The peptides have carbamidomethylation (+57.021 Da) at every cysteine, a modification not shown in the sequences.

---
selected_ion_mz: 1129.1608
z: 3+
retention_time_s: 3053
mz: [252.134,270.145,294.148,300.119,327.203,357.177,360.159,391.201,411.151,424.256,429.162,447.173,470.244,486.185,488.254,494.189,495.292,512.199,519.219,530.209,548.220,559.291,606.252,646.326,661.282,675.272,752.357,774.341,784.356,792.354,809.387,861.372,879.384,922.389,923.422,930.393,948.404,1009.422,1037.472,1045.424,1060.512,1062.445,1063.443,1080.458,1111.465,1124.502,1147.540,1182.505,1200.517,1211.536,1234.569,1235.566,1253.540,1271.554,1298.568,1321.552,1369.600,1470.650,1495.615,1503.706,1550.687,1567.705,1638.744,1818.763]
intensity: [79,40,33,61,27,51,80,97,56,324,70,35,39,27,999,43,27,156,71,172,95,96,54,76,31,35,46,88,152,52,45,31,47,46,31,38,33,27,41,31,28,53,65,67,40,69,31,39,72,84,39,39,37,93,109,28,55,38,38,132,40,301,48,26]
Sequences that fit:
- ETDTTPGSYNSSVSSYAAPTASSSNNYSAPPM[+15.9949]K, probability 99%
Modified residues: oxidation on M32
Monoisotopic mass: 3384.4576 Da
Mass error: +0.9 ppm
Bonds covered: 17 of 32
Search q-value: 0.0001
Protein: Unconventional myosin IB (EHI_110810, C4LUC7)
Position in protein: 945-977
Residues the ladder does not order: E1-T4, P6-A17, M32-K33
Matched peaks: 488.25: y4; 424.26: y4-CH4SO; 1567.71: y15; 530.21: b5-H2O; 784.36: y15²⁺; 1503.71: y15-CH4SO; 1298.57: y12; 391.20: y3; 559.29: y5; 548.22: b5; 1211.54: y11; 252.13: int. APT-H2O; 646.33: y6; 519.22: int. PGSYN; 429.16: b4-H2O; 1124.50: y10; 1369.60: y13; 606.25: int. PGSYNS; 792.35: y7-NH3; 357.18: int. TTPG; 1638.74: y16; 752.36: y15-CH4SO²⁺; 809.39: y7; 1037.47: y9; 1550.69: y15-NH3; 270.15: int. APT; 1235.57: y12-CH4SO+i; 470.24: y4-H2O; 1234.57: y12-CH4SO; 1470.65: y14; 1495.62: b15-H2O; 447.17: b4; 294.15: y2; 1147.54: y11-CH4SO; 923.42: y8; 1060.51: y10-CH4SO; 1321.55: b13-H2O; 327.20: y3-CH4SO; 495.29: y5-CH4SO; 1818.76: b18

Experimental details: Source organism: Entamoeba histolytica HM-1:IMSS. Proteolysis was carried out with trypsin. Mass spectrometer: Orbitrap Fusion Lumos.